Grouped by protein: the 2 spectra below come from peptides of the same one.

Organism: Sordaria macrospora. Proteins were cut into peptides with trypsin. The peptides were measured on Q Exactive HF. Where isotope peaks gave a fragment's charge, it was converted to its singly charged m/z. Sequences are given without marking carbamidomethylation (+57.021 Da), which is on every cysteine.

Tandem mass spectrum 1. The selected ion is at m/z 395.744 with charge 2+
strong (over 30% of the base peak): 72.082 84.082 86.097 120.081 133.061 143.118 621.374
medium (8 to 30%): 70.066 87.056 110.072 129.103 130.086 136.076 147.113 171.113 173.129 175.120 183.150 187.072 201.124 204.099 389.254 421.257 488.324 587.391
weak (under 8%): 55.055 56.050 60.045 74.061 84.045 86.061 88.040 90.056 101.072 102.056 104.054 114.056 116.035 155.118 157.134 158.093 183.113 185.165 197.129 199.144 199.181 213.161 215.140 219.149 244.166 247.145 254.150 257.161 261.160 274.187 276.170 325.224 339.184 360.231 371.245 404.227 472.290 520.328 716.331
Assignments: {"y1 +N": 133.06, "y2 +A": 204.10, "b2 +KF": 276.17, "b3 +I": 389.25, "b4 +V": 488.32, "b5 +V": 587.39, "y1-NH3": 116.04, "y2-NH3": 187.07, "b3-H2O": 371.25, "VA-CO internal": 143.12, "VA internal": 171.11, "IV-CO internal": 185.17, "VV internal": 199.14, "IV internal": 213.16, "FI internal": 261.16, "FIV internal": 360.23, "Imm-V": 72.08, "Imm-K-NH3": 84.08, "Imm-L/I": 86.10, "Imm-N": 87.06, "Imm-F": 120.08}
Leading candidate: KFIVVAN
Confidence in the match: high

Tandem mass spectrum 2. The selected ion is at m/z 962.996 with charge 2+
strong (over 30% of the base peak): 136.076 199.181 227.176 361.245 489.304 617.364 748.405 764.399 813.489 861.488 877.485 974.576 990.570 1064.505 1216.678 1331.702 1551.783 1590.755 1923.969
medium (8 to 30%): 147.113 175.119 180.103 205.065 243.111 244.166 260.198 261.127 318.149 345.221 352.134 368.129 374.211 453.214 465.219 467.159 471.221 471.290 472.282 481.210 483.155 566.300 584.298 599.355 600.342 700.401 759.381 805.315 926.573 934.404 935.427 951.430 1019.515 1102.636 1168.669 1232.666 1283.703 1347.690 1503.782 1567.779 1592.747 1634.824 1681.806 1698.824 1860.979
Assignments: {"y1 +K": 147.11, "y2 +L": 260.20, "y3 +T": 361.25, "y4 +Q": 489.30, "y5 +Q": 617.36, "y6 +M": 748.41, "y7 +I": 861.49, "y8 +I": 974.58, "y9 +Q": 1102.64, "y10 +N": 1216.68, "y11 +D": 1331.70, "y13 +GY": 1551.78, "y14 +M[Oxidation]": 1698.82, "b2 +IL": 227.18, "b3 +M[Oxidation]": 374.21, "b8": 951.43, "b9 +I": 1064.51, "y4-H2O": 471.29, "y4-NH3": 472.28, "y5-H2O": 599.36, "y5-NH3": 600.34, "y14-CH4SO": 1634.82, "y14-NH3": 1681.81, "b8-NH3": 934.40, "a2": 199.18, "M[Oxidation]G internal": 205.07, "NQ internal": 243.11, "LM[Oxidation] internal": 261.13, "LM[Oxidation]G internal": 318.15, "M[Oxidation]GY internal": 368.13, "DNQI internal": 471.22, "LM[Oxidation]GY internal": 481.21, "M[Oxidation]GYD internal": 483.16, "Imm-Y": 136.08}
Leading candidate: ILM[Oxidation]GYDNQIIMQQTLK
Confidence in the match: high

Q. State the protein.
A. Biotin carboxylase (SMACR_09567, A0A8S8ZG96).